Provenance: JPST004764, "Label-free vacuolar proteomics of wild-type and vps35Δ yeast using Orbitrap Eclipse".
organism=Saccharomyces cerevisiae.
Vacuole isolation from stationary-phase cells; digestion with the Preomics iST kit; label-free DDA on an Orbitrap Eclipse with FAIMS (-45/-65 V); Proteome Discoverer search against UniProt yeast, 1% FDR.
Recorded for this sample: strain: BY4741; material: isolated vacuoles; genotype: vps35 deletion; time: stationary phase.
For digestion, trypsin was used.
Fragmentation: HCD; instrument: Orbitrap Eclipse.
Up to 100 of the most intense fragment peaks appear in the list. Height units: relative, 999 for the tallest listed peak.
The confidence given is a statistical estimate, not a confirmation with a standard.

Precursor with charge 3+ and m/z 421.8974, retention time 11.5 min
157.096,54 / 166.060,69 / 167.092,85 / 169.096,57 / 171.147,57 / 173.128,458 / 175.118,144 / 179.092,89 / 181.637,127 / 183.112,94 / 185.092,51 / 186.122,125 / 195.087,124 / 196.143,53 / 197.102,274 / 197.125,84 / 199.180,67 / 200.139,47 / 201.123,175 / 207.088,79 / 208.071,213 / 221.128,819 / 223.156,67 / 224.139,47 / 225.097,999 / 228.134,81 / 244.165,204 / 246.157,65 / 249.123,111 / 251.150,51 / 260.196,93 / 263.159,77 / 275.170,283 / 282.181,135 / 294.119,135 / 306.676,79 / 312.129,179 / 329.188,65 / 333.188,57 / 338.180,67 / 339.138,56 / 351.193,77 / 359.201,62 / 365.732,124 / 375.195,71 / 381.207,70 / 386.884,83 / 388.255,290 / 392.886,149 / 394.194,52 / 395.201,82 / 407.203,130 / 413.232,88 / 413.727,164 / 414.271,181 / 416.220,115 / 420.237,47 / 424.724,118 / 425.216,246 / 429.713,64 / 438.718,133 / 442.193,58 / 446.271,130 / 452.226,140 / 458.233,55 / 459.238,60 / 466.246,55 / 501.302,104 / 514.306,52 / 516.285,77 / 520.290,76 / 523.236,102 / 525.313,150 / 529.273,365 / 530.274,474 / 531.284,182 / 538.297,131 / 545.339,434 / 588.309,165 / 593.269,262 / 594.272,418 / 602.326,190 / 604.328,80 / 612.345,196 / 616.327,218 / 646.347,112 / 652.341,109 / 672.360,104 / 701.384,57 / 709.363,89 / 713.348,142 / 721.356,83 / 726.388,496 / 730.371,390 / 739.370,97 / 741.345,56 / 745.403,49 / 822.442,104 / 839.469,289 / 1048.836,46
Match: SHSLINSHIGAK [confident, 99%]
Formula: C54H90N18O17
Explained intensity: 37%
Bond coverage: 9 of 11
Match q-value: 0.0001
Neutral mass: 1262.670 Da
Matched peaks: 225.097 = b2; 726.388 = y7; 388.255 = y4; 839.469 = y8; 275.170 = y3; 197.102 = a2; 425.216 = b4; 612.345 = y6; 312.129 = b3; 201.123 = y2-NH3; 525.313 = y5; 392.886 = y11+++; 452.226 = internal-INSH; 294.119 = b3-H2O; 438.718 = b8++; 538.297 = b5; 407.203 = b4-H2O; 416.220 = precursor-NH3+++; 652.341 = b6; 822.442 = y8-NH3; 739.370 = b7; 709.363 = y7-NH3; 721.356 = b7-H2O; 395.201 = internal-SHIG; 207.088 = b2-H2O; 306.676 = y6++; 263.159 = y5++; 338.180 = internal-HSL; 429.713 = b8-H2O++; 339.138 = internal-NSH; 420.237 = y8++; 200.139 = y2-H2O